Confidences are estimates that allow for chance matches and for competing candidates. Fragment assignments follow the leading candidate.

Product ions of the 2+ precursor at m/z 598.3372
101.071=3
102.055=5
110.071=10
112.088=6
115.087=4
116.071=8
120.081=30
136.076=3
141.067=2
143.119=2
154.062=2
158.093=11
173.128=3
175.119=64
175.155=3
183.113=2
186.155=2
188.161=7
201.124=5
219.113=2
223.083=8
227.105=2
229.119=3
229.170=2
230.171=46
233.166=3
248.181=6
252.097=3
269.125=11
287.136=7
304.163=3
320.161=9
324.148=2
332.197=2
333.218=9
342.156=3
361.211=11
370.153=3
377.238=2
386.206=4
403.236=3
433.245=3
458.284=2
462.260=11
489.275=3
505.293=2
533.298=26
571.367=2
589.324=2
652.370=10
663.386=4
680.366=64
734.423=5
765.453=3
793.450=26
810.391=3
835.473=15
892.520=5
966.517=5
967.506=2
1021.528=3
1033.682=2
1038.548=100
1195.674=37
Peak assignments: y1 +R (175.119), y2 +E (304.163), y5 +FIV (663.386), y5 2+ (332.197), y6 +A (734.423), y7 +T (835.473), b1 +(tmt)-M (361.211), b2 +T (462.260), b3 +A (533.298), b4 +F (680.366), b5 +I (793.450), b6 +V (892.520), y1-NH3 (158.093), y2-NH3 (287.136), y3-NH3 (386.206), a1 (333.218), a4 (652.370), a5 (765.453), parent (1195.674), internal-VE-CO (201.124), internal-AF (219.113), internal-VE (229.119), internal-TAF (320.161), internal-TAFI (433.245), internal-FIVE (489.275), immonium E (102.055), immonium R-NH3 (112.088), immonium F (120.081), whole tag (230.171)
Candidate: (tmt)-MTAFIVER (confidence 0.99)
Elemental formula: C51[13C]4H91N12[15N]O14S
Intensity explained: 66%
Neutral mass: 1194.660 Da

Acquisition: The biological source of the sample is Mus musculus. Sample conditions: material: brain myelin; mixed conditions: wild type and FA2H knockout at 6, 13 and 17 months. Protease for the digest: trypsin. Instrument: LTQ Orbitrap Velos. Charge deconvolution was applied to those fragments whose charge was readable.